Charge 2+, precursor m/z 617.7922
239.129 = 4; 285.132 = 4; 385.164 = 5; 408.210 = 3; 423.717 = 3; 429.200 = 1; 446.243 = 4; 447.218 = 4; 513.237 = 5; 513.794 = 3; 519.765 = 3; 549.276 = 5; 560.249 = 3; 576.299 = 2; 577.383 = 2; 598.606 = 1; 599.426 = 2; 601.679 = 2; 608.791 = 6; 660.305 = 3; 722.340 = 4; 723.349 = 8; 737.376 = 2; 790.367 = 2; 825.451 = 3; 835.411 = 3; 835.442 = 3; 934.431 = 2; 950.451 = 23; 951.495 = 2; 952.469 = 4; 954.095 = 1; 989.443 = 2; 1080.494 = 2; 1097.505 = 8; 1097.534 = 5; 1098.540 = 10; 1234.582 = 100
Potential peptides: {"HFDLFEAEAR": 0.99}
Mods: none
Molecular formula: C56H79N15O17
Monoisotopic mass: 1233.5778 Da
Precursor error: -6.5 ppm
Matched intensity: 66%
Backbone bonds with an ion: 7 of 9
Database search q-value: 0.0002
Observed mass: 1233.570 Da
Residues whose order the peaks leave open: A7-E8, A9-R10
Fragment annotation: [(1234.582, "precursor"), (950.451, "y8"), (608.791, "precursor-H2O++"), (513.237, "b4"), (549.276, "y9++"), (1097.534, "y9"), (446.243, "y4"), (285.132, "b2"), (722.340, "y6"), (835.442, "y7"), (660.305, "b5"), (989.443, "b8"), (1080.494, "y9-NH3")]

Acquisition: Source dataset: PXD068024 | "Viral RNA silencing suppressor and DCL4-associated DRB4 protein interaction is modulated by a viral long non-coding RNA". Source species: Nicotiana benthamiana. Conditions of this sample: material: leaf; treatment: TurboID-EYFP-p14 (bait); extract: streptavidin enrichment of biotinylated proteins; dose: 200 µM biotin; time: 40 h post-infiltration plus 6 h biotin; method: timsTOF Pro 2, DDA. Peptides were produced with trypsin as the protease.